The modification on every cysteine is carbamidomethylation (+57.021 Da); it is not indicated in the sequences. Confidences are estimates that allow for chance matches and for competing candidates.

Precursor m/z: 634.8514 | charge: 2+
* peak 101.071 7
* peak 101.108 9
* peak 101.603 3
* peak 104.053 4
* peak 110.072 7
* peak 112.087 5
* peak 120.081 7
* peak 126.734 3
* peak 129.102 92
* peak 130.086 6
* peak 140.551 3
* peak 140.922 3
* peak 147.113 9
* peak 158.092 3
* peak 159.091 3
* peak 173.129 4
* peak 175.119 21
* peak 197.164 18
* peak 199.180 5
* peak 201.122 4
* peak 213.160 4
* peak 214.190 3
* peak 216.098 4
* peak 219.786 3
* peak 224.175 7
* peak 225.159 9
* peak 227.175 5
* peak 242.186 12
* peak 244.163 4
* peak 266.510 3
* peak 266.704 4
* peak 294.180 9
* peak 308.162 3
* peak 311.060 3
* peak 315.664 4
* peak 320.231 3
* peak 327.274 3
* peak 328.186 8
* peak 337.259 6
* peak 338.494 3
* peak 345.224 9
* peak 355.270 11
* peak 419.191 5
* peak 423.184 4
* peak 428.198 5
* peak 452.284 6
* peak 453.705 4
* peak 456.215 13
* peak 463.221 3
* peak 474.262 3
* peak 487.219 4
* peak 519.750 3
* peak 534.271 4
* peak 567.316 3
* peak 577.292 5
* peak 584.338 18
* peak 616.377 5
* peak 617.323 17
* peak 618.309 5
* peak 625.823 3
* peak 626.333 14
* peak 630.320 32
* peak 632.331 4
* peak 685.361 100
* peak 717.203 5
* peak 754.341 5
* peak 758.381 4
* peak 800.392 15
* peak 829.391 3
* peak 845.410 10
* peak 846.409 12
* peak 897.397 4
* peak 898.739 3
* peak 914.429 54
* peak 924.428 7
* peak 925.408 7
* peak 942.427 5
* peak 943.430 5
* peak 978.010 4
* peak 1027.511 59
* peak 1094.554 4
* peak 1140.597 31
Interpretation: KLINDPNEAVR (99%)
Elemental formula: C54H93N17O18 | Theoretical neutral mass: 1267.6884 Da | Bonds covered: 8 of 10 | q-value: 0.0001 | From protein: 3,4-dihydroxy-2-butanone kinase (AXG93_3415s1380, A0A176WEB1) | Location: 6-16 | Species: Marchantia polymorpha | Precursor neutral mass: 1267.688 Da
Labelled peaks: y1 at 175.119; y3 at 345.224; y4 at 474.262; y6 at 685.361; y7 at 800.392; y8 at 914.429; y9 at 1027.511; y10 at 1140.597; b2 at 242.186; b3 at 355.270; b5 at 584.338; y1-NH3 at 158.092; y8-NH3 at 897.397; b2-H2O at 224.175; b2-NH3 at 225.159; b3-H2O at 337.259; b4-NH3 at 452.284; b5-NH3 at 567.316; a1 at 101.108; a2 at 214.190; a3 at 327.274; precursor-NH3(2+) at 626.333; internal LI-CO at 199.180; internal LI at 227.175; imm(R-NH3) at 112.087

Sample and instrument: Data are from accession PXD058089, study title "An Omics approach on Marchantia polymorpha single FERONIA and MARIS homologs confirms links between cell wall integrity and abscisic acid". The sample was prepared from Marchantia polymorpha. The sample: run type: fraction series; material: thallus with rhizoids; pooled conditions: Tak-1, Tak-2, Mpfer-1, Mpmri-1; extract: strong cation exchange fractionation; fraction: SCX fraction 7. Proteolysis: trypsin. Tandem mass spectra were obtained on Q Exactive Plus by means of HCD fragmentation.